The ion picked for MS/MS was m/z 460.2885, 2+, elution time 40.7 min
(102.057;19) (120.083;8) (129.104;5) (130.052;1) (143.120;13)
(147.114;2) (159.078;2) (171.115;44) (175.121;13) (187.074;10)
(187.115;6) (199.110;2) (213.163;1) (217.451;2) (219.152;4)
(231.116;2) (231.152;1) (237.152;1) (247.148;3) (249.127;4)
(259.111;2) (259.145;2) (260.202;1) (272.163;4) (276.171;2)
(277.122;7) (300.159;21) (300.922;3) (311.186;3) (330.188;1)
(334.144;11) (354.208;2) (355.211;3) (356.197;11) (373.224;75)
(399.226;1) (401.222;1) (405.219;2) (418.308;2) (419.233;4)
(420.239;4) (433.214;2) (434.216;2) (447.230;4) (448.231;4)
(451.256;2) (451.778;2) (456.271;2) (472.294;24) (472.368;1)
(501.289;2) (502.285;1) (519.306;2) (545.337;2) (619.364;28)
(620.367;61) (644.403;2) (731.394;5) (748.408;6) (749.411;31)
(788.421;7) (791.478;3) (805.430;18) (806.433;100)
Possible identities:
* KFVN[Deamidated]GLLK: 40%
* another sequence or form: 60%
Neutral mass: 918.562 Da
Assignments: 147.114 = y1; 260.202 = y2; 545.337 = y5; 644.403 = y6; 791.478 = y7; 276.171 = b2; 129.104 = y1-H2O; 259.145 = b2-NH3; 451.778 = precursor-NH3++; 120.083 = F immonium

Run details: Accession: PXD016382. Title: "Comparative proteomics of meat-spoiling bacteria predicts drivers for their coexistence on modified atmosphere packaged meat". Digestion protease: trypsin. Peptides were fragmented with HCD and the spectra were recorded on Q Exactive HF-X.